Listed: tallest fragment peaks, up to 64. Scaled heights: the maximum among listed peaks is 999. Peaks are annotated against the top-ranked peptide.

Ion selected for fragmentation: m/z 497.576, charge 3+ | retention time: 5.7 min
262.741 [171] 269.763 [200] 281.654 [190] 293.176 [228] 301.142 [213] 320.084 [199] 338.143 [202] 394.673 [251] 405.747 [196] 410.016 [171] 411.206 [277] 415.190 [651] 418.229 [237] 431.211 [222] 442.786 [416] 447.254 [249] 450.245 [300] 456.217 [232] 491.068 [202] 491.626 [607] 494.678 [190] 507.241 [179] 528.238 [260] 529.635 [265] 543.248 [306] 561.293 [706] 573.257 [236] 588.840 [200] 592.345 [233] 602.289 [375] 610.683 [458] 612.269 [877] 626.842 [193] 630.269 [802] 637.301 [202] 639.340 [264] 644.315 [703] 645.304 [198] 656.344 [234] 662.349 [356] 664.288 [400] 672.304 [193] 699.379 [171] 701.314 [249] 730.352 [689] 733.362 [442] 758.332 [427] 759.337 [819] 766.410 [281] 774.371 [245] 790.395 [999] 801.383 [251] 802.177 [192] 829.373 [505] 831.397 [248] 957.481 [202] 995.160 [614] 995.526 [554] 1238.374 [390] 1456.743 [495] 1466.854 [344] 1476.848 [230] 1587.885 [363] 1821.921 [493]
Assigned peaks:
447.25,y_4
561.29,y_5 +N
662.35,y_6 +T
790.40,y_8 +GA
415.19,b_3 +(ac)-SER
543.25,b_4 +Q
630.27,b_5 +S
701.31,b_6 +A
758.33,b_7 +G
829.37,b_8 +A
612.27,b_5-H2O
664.29,b_13-NH3^2+
801.38,a_8
Suggested sequence: (ac)-SERQSAGATNGKDK [99%]
Modified residues: acetylation on the N-terminus | Neutral mass: 1489.706 Da | Order not shown by the fragments: S1-R3, G11-K14

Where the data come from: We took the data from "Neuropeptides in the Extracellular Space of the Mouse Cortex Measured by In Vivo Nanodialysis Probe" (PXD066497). Sample organism: Mus musculus. The experiment did not involve protease digestion of the sample. Measured on timsTOF Pro.